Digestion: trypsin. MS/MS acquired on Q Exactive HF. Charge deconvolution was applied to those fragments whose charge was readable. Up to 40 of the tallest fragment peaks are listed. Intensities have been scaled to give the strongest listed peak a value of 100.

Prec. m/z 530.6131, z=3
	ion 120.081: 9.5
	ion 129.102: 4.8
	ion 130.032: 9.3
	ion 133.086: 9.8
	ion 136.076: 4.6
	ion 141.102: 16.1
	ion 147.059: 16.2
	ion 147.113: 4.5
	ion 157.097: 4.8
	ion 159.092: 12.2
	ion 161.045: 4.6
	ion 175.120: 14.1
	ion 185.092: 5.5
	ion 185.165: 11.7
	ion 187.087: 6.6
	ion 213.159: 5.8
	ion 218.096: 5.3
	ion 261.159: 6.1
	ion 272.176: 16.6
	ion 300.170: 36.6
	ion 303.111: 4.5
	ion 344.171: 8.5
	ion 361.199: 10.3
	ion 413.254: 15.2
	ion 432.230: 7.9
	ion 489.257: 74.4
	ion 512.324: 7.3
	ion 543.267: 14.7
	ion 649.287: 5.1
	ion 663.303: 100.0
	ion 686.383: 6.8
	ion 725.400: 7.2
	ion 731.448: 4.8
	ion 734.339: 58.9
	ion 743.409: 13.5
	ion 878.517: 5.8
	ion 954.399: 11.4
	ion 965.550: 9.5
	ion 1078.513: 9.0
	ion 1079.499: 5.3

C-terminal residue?
R, that is, arginine.

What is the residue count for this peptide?
The peptide is 14 residues long.

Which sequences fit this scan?
LWLVSSGLAC[Propionamide]GAWR
Posterior probability: 0.90

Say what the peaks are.
imm(W): 159.092
y1: 175.120
internal-LV-CO: 185.165
internal-LV: 213.159
a2: 272.176
b2: 300.170
internal-AC[Propionamide]G: 303.111
y2-NH3: 344.171
y2: 361.199
b3: 413.254
y3: 432.230
y4: 489.257
b4: 512.324
y5: 663.303
b6: 686.383
b7-H2O: 725.400
y6: 734.339
b7: 743.409
y10: 1078.513

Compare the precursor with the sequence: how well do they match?
m/z (calc) = 530.6134; error = -0.6 ppm.

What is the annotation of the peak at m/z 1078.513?
Ion y10 is the peak at m/z 1078.513: the last 10 residues (SSGLACGAWR), charge 1+.

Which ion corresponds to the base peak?
You are looking at y5 at m/z 663.303, which corresponds to the last 5 residues (CGAWR), charge 1+.